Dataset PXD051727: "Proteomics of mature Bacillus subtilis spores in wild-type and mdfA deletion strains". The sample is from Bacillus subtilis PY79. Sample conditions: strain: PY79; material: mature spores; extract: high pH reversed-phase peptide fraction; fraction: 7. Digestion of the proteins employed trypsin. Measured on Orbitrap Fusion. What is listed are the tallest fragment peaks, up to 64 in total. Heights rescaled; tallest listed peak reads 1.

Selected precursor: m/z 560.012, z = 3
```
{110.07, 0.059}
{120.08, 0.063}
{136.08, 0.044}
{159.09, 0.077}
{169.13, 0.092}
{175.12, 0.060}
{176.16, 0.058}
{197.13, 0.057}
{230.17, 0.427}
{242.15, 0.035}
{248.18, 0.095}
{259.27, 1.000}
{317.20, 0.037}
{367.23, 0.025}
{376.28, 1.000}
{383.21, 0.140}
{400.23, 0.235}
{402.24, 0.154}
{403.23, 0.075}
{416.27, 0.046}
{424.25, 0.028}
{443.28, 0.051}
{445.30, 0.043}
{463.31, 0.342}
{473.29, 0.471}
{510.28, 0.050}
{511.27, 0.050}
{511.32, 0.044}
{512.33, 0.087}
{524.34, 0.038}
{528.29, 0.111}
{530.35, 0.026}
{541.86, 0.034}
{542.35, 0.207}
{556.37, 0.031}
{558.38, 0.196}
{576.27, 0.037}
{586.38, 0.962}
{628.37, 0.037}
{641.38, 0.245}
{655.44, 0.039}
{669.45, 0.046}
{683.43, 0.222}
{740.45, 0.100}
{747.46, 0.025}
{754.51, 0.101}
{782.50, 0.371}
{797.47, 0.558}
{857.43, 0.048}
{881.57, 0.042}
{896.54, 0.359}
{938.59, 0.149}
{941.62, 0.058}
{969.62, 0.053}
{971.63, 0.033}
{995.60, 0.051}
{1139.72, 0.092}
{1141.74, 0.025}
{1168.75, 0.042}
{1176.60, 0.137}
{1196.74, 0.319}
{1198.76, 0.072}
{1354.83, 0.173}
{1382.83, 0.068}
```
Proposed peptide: [+229.1629]-SVGIPVVGVIQPGAR
Est. probability: 0.99
Could also be: none close
Elemental formula: C73[13C]4H133N20[15N]O20 | Calculated monoisotopic mass: 1677.0140 Da | Bond coverage: 12 of 14 | Species: Bacillus subtilis | Order not shown by the fragments: P12-A14
Annotated peaks: int(PV-28) (169.13), y1 (175.12), int(PV) (197.13), tag ion (230.17), int(IQ) (242.15), b1 (317.20), y4-17 (383.21), y4 (400.23), b2 (416.27), a3 (445.30), b3 (473.29), y5-17 (511.27), y5 (528.29), a4 (558.38), b4 (586.38), y6 (641.38), a5 (655.44), b5 (683.43), y7 (740.45), a6 (754.51), b6 (782.50), y8 (797.47), b7 (881.57), y9 (896.54), b8 (938.59), y10 (995.60)